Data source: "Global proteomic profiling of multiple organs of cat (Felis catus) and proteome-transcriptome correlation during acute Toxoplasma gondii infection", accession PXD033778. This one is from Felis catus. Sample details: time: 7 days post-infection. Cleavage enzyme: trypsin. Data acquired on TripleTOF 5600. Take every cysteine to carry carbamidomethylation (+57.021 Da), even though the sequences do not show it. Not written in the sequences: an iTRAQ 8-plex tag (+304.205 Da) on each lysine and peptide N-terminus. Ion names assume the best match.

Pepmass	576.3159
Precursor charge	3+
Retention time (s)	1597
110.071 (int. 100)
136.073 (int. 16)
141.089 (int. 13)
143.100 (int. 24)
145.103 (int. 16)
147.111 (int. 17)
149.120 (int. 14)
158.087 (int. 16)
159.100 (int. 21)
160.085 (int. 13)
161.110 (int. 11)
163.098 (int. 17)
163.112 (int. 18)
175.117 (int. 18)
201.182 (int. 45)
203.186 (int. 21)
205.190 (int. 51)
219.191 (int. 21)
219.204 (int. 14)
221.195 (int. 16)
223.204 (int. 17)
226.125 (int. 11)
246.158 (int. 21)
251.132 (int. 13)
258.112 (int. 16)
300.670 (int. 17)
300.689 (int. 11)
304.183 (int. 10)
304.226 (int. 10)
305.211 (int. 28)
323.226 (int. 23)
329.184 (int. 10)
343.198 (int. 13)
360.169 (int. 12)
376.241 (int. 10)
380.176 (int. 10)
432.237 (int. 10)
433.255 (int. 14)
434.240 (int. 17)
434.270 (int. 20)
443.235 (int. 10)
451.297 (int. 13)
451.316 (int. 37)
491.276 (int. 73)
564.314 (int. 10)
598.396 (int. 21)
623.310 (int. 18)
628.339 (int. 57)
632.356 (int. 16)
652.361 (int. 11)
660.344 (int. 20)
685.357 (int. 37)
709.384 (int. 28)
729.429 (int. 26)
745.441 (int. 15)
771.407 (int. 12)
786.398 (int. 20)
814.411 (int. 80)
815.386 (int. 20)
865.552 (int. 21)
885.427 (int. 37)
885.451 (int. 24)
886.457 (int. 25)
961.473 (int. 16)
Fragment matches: 451.316 [y1]; 598.396 [y2]; 729.429 [y3]; 491.276 [b2]; 628.339 [b3]; 685.357 [b4]; 814.411 [b5]; 885.427 [b6]; 110.071 [imm H]; 305.211 [whole tag]
Interpretation: EGHGEAIMFK (confidence 99%)
PTMs: only the fixed ones
Intensity explained: 35%
Bond coverage: 8 of 9
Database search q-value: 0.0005
Observed mass: 1725.926 Da